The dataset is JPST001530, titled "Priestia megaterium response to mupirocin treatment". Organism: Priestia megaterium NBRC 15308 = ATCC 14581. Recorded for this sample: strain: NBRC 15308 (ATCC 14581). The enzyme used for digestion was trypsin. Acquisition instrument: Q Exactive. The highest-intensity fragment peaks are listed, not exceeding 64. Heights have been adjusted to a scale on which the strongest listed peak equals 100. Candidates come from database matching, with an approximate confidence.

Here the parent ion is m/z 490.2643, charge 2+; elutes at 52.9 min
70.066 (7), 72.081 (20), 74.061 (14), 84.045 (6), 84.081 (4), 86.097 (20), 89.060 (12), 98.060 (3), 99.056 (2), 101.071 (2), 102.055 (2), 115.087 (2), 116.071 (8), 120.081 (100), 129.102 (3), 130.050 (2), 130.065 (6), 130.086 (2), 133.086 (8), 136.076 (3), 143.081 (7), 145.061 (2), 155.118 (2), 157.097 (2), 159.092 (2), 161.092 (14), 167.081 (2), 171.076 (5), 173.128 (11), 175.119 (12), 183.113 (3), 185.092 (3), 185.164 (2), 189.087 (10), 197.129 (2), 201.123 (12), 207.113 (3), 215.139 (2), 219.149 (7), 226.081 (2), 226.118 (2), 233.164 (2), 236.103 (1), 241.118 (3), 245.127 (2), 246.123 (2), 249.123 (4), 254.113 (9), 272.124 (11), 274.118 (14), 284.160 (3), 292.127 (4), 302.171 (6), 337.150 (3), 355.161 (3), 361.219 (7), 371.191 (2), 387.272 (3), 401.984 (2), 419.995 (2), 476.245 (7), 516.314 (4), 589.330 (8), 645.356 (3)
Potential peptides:
#1 GSFVLDVSR, 99%
Elemental formula: C43H70N12O14 | Monoisotopic mass: 978.5134 Da | Matched intensity: 45% | Bonds covered: 6 of 8 | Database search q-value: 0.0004 | Protein: Trehalose operon repressor (treR, A0A0B6AK78) | Taxon: Priestia megaterium | Measured neutral mass: 978.514 Da | Stretches of unproven order: G1-S2, V7-S8
Annotated peaks:
- y1, 175.12
- y3, 361.22
- y4, 476.25
- y5, 589.33
- b2, 145.06
- b3, 292.13
- y2-NH3, 245.13
- b3-H2O, 274.12
- imm V, 72.08
- imm L/I, 86.10
- imm F, 120.08